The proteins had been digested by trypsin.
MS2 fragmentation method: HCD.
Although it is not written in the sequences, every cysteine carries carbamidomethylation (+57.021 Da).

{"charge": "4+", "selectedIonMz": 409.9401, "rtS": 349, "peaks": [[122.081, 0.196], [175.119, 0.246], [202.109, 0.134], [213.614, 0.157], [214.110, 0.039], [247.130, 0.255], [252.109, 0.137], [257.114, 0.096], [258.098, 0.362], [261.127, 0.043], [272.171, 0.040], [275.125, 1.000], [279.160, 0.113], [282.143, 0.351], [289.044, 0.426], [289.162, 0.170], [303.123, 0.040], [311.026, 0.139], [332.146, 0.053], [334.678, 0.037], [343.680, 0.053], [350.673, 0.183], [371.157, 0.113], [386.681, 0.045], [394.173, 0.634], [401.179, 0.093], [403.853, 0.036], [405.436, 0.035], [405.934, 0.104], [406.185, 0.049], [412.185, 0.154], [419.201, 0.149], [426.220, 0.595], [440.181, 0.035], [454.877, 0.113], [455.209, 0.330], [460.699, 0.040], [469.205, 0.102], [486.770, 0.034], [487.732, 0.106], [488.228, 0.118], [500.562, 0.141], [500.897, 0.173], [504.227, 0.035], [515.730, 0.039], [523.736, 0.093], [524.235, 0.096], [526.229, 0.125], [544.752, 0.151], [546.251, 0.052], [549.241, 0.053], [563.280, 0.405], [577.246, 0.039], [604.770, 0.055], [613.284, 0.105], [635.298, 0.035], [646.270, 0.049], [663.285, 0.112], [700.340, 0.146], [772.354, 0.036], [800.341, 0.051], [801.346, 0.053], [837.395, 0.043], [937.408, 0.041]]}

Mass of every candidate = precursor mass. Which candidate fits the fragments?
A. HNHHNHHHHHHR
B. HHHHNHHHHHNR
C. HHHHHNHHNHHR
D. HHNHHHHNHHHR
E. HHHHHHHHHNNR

The answer is B. b and y ions that find a matching peak: 5 for A, 23 for B, 18 for C, 15 for D and 10 for E.

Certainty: 0.99
Assigned peaks:
| m/z | ion |
|---|---|
| 175.119 | y1 |
| 289.162 | y2 |
| 426.220 | y3 |
| 213.614 | y3^2 |
| 563.280 | y4 |
| 282.143 | y4^2 |
| 700.340 | y5 |
| 350.673 | y5^2 |
| 837.395 | y6 |
| 419.201 | y6^2 |
| 487.732 | y7^2 |
| 544.752 | y8^2 |
| 613.284 | y9^2 |
| 454.877 | y10^3 |
| 500.562 | y11^3 |
| 275.125 | b2 |
| 412.185 | b3 |
| 549.241 | b4 |
| 663.285 | b5 |
| 332.146 | b5^2 |
| 800.341 | b6 |
| 937.408 | b7 |
| 469.205 | b7^2 |
| 546.251 | y4-NH3 |
| 604.770 | y9-NH3^2 |
| 257.114 | b2-H2O |
| 394.173 | b3-H2O |
| 247.130 | a2 |
| 772.354 | a6 |
| 405.436 | prec-H2O^4 |
| 252.109 | internal HN |
| 526.229 | internal HHHN |
| 500.897 | y11^3 iso1 |
| 801.346 | b6 iso1 |